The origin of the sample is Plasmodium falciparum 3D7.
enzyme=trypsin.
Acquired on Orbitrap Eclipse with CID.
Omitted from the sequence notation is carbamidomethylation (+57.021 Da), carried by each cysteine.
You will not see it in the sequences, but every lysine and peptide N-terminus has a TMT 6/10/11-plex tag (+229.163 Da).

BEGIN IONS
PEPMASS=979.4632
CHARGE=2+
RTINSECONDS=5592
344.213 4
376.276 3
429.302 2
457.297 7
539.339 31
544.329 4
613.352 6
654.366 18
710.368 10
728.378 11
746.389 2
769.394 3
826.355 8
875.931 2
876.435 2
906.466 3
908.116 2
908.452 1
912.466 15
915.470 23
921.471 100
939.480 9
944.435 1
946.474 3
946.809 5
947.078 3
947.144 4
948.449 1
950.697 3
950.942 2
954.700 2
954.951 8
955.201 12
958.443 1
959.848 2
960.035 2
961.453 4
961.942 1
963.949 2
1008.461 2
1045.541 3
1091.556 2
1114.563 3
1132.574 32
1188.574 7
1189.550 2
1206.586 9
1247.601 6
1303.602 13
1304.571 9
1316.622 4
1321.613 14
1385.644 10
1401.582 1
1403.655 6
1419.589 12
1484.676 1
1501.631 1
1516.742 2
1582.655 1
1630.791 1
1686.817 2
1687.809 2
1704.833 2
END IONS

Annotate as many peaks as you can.
y7 1132.574
y2 539.339
y3 654.366
b10-H3PO4 1321.613
b10 1419.589
b5-H3PO4 728.378
b9 1304.571
b9-H3PO4 1206.586
b5 826.355
b2 457.297
y8 1247.601
y10-H3PO4 1403.655
b4-H3PO4 613.352
y9-H3PO4 1316.622
b1 344.213
b3 544.329
y4 769.394
y1 376.276
y7-H2O 1114.563
y6 1045.541
a2 429.302
b7-H2O 1008.461
b8-H3PO4 1091.556
y11-H3PO4 1516.742
b10-H2O 1401.582
b11 1582.655
b11-H3PO4 1484.676
y10 1501.631

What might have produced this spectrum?
NISS(ph)DSLYDDYK, firm, 98%

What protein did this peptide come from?
Kelch domain-containing protein, putative (PF3D7_1205400, Q8I5Z1), residues 445 to 456.

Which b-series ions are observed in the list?
b1, b2, b3, b5, b9, b10 and b11.